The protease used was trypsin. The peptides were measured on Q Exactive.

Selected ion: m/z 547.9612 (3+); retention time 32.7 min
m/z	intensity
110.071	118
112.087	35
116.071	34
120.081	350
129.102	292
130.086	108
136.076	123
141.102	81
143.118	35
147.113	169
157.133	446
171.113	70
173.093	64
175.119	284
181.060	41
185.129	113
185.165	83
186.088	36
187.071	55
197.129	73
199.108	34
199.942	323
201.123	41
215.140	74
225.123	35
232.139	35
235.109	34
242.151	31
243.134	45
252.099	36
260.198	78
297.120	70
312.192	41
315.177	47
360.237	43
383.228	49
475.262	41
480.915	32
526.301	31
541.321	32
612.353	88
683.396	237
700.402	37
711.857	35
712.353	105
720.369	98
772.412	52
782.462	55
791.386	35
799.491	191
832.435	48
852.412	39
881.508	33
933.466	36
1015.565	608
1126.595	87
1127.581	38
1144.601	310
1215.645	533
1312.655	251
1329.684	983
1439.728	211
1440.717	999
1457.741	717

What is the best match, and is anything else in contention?
ALQNAESEVAALNRR (prob. 99%)

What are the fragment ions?
175.119 (y1), 799.491 (y7), 1015.565 (y9), 1144.601 (y10), 1215.645 (y11), 1329.684 (y12), 1457.741 (y13), 185.129 (b2), 541.321 (y4-NH3), 612.353 (y5-NH3), 683.396 (y6-NH3), 782.462 (y7-NH3), 1126.595 (y10-H2O), 1127.581 (y10-NH3), 1312.655 (y12-NH3), 1439.728 (y13-H2O), 1440.717 (y13-NH3), 720.369 (y13-H2O²⁺), 157.133 (a2), 143.118 (internal-VA-CO), 171.113 (internal-VA), 186.088 (internal-NA), 242.151 (internal-LQ), 112.087 (immonium R-NH3)

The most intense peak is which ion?
m/z 1440.717 is due to y13-NH3, that is, the last 13 residues (QNAESEVAALNRR), charge 1+ after loss of ammonia.

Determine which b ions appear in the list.
b2.

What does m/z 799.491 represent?
m/z: 799.491 | Ion: y7 | Description: the last 7 residues (VAALNRR), charge 1+